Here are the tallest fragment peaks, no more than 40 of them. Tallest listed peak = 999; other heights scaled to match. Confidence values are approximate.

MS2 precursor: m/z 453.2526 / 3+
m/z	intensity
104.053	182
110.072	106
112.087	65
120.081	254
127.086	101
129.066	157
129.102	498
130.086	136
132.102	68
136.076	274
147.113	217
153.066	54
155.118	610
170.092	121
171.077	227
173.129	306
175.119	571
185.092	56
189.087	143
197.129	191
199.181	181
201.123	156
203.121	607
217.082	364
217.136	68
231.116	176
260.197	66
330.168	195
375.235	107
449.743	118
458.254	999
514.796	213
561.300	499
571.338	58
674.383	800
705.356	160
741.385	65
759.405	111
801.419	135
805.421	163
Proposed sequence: TDIIPSTEGIRR
Conf.: fairly confident
Modifications: none
Formula: C57H100N18O20
Calculated mass: 1356.7361 Da
Explained intensity: 30%
Backbone bonds with an ion: 4 of 11
Species: Dreissena polymorpha
Measured neutral mass: 1356.736 Da
Order not fixed by the main ion series: T1-D2, P5-R11
Labelled peaks: 112.087 imm(R-NH3) | 175.119 y1 | 189.087 a2 | 217.082 b2 | 330.168 b3 | 449.743 y8-NH3 2+ | 458.254 y8 2+ | 514.796 y9 2+ | 571.338 y10 2+ | 801.419 y7-NH3

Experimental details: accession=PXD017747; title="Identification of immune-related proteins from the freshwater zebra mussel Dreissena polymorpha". Organism(s): Dreissena polymorpha. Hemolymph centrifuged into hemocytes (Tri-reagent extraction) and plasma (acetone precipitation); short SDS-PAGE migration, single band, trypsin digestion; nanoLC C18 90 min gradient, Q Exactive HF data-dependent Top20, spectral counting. The peptides result from digestion with trypsin. MS used: Q Exactive HF.